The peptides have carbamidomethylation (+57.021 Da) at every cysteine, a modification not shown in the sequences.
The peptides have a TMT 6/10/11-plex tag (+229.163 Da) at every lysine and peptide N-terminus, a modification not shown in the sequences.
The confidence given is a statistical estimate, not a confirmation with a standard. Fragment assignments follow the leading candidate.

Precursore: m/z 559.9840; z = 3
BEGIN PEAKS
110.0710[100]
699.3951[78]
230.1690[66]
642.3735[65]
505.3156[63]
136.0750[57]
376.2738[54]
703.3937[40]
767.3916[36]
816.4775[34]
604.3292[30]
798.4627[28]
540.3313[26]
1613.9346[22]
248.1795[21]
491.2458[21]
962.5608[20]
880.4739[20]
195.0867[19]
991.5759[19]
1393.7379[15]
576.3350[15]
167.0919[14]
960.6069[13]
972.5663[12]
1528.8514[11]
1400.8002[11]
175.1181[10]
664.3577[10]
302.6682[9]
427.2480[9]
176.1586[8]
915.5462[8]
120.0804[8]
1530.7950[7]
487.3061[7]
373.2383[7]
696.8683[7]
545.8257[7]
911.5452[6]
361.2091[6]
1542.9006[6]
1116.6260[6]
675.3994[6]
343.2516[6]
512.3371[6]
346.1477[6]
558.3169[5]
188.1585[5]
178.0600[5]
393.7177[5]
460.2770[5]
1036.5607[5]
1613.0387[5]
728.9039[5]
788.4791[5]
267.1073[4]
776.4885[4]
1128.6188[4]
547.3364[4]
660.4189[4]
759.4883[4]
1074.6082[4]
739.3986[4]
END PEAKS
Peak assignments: y1+ +K 376.2738, y2+ +E 505.3156, y3+ +H 642.3735, y4+ +G 699.3951, y5+ +V 798.4627, y6+ +L 911.5452, y7+ +Y 1074.6082, b2+ +M(ox)N 491.2458, b3+ +L 604.3292, b4+ +Y 767.3916, b5+ +L 880.4739, b7+ +VG 1036.5607, y2-H2O+ 487.3061, b2-CH4SO+ 427.2480, b3-CH4SO+ 540.3313, b4-CH4SO+ 703.3937, b5-CH4SO+ 816.4775, b6-CH4SO+ 915.5462, b7-CH4SO+ 972.5663, a3+ 576.3350, a4+ 739.3986, int(GH-CO) 167.0919, int(GH) 195.0867, int(HE) 267.1073, Imm-H 110.0710, Imm-Y 136.0750, whole tag 230.1690
Candidates:
- M(ox)NLYLVGHEK (secure, 99%)
Calculated mass: 1676.9326 Da
Error: -1.4 ppm
Share of listed intensity explained: 73%
Bond coverage: 8 of 9
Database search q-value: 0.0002
Protein match: Complement component C3 (NvC3-1, B9X080)
Location: 855-864
Organism: Nematostella vectensis
Precursor neutral mass: 1676.930 Da
Residues whose order the peaks leave open: M1-N2

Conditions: The analysed material came from Nematostella vectensis. Sample details: material: decellularized mesoglea (extracellular matrix). Proteins were proteolysed with trypsin. The measurements were made on Q Exactive.